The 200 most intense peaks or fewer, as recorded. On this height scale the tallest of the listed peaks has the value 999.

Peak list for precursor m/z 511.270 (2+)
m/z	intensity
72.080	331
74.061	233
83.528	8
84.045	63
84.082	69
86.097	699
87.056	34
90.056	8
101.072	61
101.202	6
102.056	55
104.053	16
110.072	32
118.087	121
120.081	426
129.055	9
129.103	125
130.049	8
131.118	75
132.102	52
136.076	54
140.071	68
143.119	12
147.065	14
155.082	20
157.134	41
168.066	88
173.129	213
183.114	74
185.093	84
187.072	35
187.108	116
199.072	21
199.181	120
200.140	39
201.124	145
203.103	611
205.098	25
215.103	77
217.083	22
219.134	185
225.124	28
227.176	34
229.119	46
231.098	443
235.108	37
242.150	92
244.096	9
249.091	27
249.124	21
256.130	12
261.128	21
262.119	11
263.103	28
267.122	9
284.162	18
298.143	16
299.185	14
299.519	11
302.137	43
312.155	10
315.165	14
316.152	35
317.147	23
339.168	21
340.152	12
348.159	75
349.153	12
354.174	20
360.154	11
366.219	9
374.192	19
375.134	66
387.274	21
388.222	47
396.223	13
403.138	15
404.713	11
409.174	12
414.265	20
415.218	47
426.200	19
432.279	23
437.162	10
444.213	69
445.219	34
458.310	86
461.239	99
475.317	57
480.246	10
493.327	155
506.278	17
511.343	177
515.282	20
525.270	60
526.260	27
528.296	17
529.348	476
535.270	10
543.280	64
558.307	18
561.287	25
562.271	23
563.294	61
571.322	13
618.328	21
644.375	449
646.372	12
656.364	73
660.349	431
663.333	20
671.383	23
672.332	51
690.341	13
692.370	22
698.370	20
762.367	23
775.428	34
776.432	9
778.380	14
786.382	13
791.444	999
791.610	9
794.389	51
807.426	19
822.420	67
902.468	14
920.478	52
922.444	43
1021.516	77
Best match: TEFDAARLV (prob. 0.99)
PTMs: none
Chemical formula: C45H72N12O15
Share of listed intensity explained: 53%
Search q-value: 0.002
Stretches of unproven order: R7-L8
Assigned peaks:
| m/z | ion |
|---|---|
| 72.08 | V immonium |
| 74.06 | a1 |
| 84.05 | E-18 immonium |
| 86.10 | L/I immonium |
| 102.06 | E immonium |
| 118.09 | y1 |
| 120.08 | F immonium |
| 187.07 | internal DA |
| 203.10 | a2 |
| 231.10 | b2 |
| 235.11 | internal FD-28 |
| 263.10 | internal FD |
| 299.19 | internal AAR |
| 360.15 | b3-18 |
| 387.27 | y3 |
| 396.22 | y7^2 |
| 444.21 | b8-17^2 |
| 458.31 | y4 |
| 529.35 | y5 |
| 644.38 | y6 |
| 791.44 | y7 |
| 902.47 | y8-18 |
| 920.48 | y8 |

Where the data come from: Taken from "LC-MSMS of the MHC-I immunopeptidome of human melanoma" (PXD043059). Species: Homo sapiens. Recorded for this sample: extract: MHC class I immunoprecipitated peptides. Measurement was carried out with no protease digestion. Recorded on orbitrap.